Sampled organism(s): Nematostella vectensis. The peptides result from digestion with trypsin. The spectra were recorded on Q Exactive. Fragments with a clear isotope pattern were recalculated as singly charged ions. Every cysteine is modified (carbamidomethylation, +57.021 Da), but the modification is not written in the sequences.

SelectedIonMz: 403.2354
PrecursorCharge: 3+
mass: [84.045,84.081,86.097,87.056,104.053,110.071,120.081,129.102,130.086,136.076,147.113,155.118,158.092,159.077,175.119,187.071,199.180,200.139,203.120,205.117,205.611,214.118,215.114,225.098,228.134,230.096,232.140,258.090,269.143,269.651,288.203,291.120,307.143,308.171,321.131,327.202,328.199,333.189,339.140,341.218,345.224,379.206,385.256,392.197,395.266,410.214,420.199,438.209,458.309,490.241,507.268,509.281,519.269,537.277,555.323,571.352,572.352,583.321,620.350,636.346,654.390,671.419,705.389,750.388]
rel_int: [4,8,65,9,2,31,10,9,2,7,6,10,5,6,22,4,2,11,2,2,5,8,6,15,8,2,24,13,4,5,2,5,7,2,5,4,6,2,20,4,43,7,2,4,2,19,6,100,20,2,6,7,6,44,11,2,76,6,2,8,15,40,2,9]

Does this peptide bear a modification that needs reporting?
No, nothing to report.

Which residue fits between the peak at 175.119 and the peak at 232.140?
Between the peaks lies a gap of 57.021, matching glycine (G), for which the residue mass is 57.021.

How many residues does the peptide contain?
It contains 11 residues.

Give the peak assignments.
y1+ = 175.12 | y2+ = 232.14 | y3+ = 345.22 | y4+ = 458.31 | y5+ = 572.35 | y6+ = 671.42 | b2+ = 225.10 | b3+ = 339.14 | b4+ = 438.21 | b5+ = 537.28 | b5++ = 269.14 | b6+ = 636.35 | b7+ = 750.39 | y1-NH3+ = 158.09 | y2-NH3+ = 215.11 | y3-NH3+ = 328.20 | y5-NH3+ = 555.32 | y6-NH3+ = 654.39 | b3-H2O+ = 321.13 | b4-H2O+ = 420.20 | b5-H2O+ = 519.27 | a4+ = 410.21 | a5+ = 509.28 | int NL-CO = 200.14 | int NV = 214.12 | int NL = 228.13 | int VNL = 327.20 | int NLI = 341.22 | imm(L/I) = 86.10 | imm(N) = 87.06 | imm(H) = 110.07

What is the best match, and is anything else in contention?
1. HSNVVVNLIGR (very strong, 99%)

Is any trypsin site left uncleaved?
Zero missed sites.

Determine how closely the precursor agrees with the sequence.
Error in ppm: +0.9 (calculated m/z 403.2350).

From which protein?
NADH dehydrogenase [ubiquinone] 1 alpha subcomplex subunit 9, mitochondrial (NEMVEDRAFT_v1g246453, A7SNV3), residues 114 to 124.